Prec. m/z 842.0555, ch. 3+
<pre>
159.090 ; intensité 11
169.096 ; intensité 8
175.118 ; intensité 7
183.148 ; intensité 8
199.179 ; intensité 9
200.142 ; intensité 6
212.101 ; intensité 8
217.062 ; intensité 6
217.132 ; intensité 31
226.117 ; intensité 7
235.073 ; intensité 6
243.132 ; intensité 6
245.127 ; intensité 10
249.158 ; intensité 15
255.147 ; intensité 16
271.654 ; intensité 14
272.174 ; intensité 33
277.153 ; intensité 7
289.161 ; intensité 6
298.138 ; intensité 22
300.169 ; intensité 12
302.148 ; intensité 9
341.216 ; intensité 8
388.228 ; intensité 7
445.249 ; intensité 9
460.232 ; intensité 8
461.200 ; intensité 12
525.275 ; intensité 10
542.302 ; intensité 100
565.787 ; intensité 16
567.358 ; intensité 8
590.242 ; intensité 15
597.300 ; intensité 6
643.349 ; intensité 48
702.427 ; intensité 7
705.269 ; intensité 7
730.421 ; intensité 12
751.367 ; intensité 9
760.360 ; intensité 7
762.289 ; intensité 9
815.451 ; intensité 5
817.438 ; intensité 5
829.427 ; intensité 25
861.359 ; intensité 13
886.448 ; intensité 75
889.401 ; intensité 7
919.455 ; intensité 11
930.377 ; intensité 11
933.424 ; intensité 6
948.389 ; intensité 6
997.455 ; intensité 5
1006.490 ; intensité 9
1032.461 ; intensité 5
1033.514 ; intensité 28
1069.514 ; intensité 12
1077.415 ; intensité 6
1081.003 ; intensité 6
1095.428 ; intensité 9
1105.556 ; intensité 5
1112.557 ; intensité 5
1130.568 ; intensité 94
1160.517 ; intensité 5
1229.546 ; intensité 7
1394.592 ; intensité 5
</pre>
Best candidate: WLPAEYEDGVSM[Oxidation]PFGWTPGVNR (0.99)
Explained intensity: 72% | Bond coverage: 15 of 21 | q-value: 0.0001 | Protein match: Myeloperoxidase (Mpo, P11247) | Residues: 172-193 | Taxon: Mus musculus | Precursor neutral mass: 2523.145 Da
Annotated peaks:
<pre>
159.090 ; intensité 11 "imm. W"
169.096 ; intensité 8 "int(PA)"
175.118 ; intensité 7 "y1+"
183.148 ; intensité 8 "?"
199.179 ; intensité 9 "?"
200.142 ; intensité 6 "?"
212.101 ; intensité 8 "?"
217.062 ; intensité 6 "int(SM[Oxidation]-H2O)"
217.132 ; intensité 31 "int(PF-CO)"
226.117 ; intensité 7 "?"
235.073 ; intensité 6 "int(SM[Oxidation])"
243.132 ; intensité 6 "?"
245.127 ; intensité 10 "int(PF)"
249.158 ; intensité 15 "?"
255.147 ; intensité 16 "?"
271.654 ; intensité 14 "y5++"
272.174 ; intensité 33 "a2+"
277.153 ; intensité 7 "?"
289.161 ; intensité 6 "y2+"
298.138 ; intensité 22 "int(PAE)"
300.169 ; intensité 12 "b2+"
302.148 ; intensité 9 "int(PFG)"
341.216 ; intensité 8 "?"
388.228 ; intensité 7 "y3+"
445.249 ; intensité 9 "y4+"
460.232 ; intensité 8 "?"
461.200 ; intensité 12 "int(PAEY)"
525.275 ; intensité 10 "y5-NH3+"
542.302 ; intensité 100 "y5+"
565.787 ; intensité 16 "y10++"
567.358 ; intensité 8 "?"
590.242 ; intensité 15 "int(PAEYE)"
597.300 ; intensité 6 "b5+"
643.349 ; intensité 48 "y6+"
702.427 ; intensité 7 "?"
705.269 ; intensité 7 "int(PAEYED)"
730.421 ; intensité 12 "?"
751.367 ; intensité 9 "?"
760.360 ; intensité 7 "b6+"
762.289 ; intensité 9 "?"
815.451 ; intensité 5 "?"
817.438 ; intensité 5 "?"
829.427 ; intensité 25 "y7+"
861.359 ; intensité 13 "?"
886.448 ; intensité 75 "y8+"
889.401 ; intensité 7 "b7+"
919.455 ; intensité 11 "?"
930.377 ; intensité 11 "?"
933.424 ; intensité 6 "?"
948.389 ; intensité 6 "?"
997.455 ; intensité 5 "?"
1006.490 ; intensité 9 "?"
1032.461 ; intensité 5 "?"
1033.514 ; intensité 28 "y9+"
1069.514 ; intensité 12 "?"
1077.415 ; intensité 6 "?"
1081.003 ; intensité 6 "?"
1095.428 ; intensité 9 "?"
1105.556 ; intensité 5 "?"
1112.557 ; intensité 5 "y10-H2O+"
1130.568 ; intensité 94 "y10+"
1160.517 ; intensité 5 "b10+"
1229.546 ; intensité 7 "b11-H2O+"
1394.592 ; intensité 5 "b12+"
</pre>

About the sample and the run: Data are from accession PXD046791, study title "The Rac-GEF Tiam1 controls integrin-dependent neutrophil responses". The analysed material came from Mus musculus. The study asks how the Rac-GEF Tiam1 controls neutrophil adhesion, migration and effector responses. Proteins binding nucleotide-free GST-Rac1-G15A were pulled down from fMLP-stimulated wild type and Tiam1 knockout mouse neutrophils and identified by mass spectrometry. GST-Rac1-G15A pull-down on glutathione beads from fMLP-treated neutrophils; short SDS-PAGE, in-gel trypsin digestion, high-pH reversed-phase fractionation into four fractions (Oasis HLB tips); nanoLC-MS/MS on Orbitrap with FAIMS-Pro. Protein digestion was performed with trypsin. Mass spectrometer Orbitrap Fusion Lumos, fragmentation HCD.